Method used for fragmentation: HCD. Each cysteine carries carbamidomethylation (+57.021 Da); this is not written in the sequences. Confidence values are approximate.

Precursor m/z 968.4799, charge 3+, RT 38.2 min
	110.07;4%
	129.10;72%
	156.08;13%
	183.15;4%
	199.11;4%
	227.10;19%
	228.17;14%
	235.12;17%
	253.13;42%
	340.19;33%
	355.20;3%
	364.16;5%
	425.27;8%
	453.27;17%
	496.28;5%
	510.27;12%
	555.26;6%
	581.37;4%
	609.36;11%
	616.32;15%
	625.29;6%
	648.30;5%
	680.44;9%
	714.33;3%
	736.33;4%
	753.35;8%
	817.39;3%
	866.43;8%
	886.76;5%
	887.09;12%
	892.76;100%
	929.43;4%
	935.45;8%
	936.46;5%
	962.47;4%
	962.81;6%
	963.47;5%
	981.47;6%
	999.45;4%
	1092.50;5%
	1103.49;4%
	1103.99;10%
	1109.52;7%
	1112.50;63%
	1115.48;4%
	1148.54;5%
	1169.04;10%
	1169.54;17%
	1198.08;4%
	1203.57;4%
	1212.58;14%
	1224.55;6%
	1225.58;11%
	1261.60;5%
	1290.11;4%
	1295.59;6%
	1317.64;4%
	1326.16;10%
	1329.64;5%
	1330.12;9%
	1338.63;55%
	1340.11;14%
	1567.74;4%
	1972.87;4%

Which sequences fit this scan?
{"VKPELLPEKEETSQADQDIQDKEPH": 0.99}

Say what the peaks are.
y23³⁺ (892.76); y19²⁺ (1112.50); y23²⁺ (1338.63); y2 (253.13); internal PEL (340.19); internal PE (227.10); internal PELL (453.27); y20²⁺+i (1169.54); y2-H2O (235.12); b2 (228.17); y1 (156.08); y4 (510.27); y21²⁺ (1225.58); y20²⁺ (1169.04); y19-NH3²⁺ (1103.99); b23²⁺ (1326.16); y23-NH3²⁺ (1330.12); b6 (680.44); y7 (866.43); y6 (753.35); y9 (1109.52); y8 (981.47); y9²⁺ (555.26); y5 (625.29); y11 (1295.59); y10 (1224.55); precursor-NH3³⁺ (962.81); y3-H2O (364.16); y8-H2O (963.47); y23-H2O²⁺ (1329.64); y11²⁺ (648.30); y9-NH3 (1092.50); y19-H2O²⁺ (1103.49); imm H (110.07); internal PE-CO (199.11); y17²⁺ (999.45); b23-NH3²⁺ (1317.64); y6-NH3 (736.33); y22²⁺ (1290.11); precursor-H2O³⁺ (962.47); internal KPE (355.20); internal PEKEET (714.33)